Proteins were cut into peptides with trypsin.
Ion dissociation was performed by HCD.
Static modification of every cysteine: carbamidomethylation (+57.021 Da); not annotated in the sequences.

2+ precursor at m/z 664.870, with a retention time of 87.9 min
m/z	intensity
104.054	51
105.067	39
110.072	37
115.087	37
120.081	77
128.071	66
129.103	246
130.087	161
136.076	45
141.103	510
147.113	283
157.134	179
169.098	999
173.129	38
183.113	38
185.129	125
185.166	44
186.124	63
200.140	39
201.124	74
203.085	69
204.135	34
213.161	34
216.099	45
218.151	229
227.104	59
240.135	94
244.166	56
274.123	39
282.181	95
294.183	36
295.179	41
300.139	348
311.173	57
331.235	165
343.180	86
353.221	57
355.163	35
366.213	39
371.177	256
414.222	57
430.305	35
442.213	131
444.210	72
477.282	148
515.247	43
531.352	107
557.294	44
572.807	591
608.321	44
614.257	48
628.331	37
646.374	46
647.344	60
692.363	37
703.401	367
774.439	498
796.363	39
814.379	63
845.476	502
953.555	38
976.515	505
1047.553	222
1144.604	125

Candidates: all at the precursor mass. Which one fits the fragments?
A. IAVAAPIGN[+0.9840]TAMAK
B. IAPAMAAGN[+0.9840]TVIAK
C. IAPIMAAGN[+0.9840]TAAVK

B fits best. Matched b and y ions per candidate: 6 for A, 17 for B and 7 for C.

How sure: very high, 99%
Fragment matches: 104.054: imm(M); 129.103: y1-H2O; 130.087: y1-NH3; 141.103: internal AP-CO; 147.113: y1; 157.134: a2; 169.098: internal AP; 185.129: b2; 185.166: internal VI-CO; 200.140: y2-H2O; 201.124: y2-NH3; 203.085: internal AM; 213.161: internal VI; 218.151: y2; 240.135: internal APA; 274.123: internal AMA; 282.181: b3; 300.139: internal PAM; 331.235: y3; 353.221: b4; 371.177: internal APAM; 430.305: y4; 442.213: internal PAMAA; 531.352: y5; 572.807: y12++; 608.321: y13++; 646.374: y6; 703.401: y7; 774.439: y8; 845.476: y9; 976.515: y10; 1047.553: y11; 1144.604: y12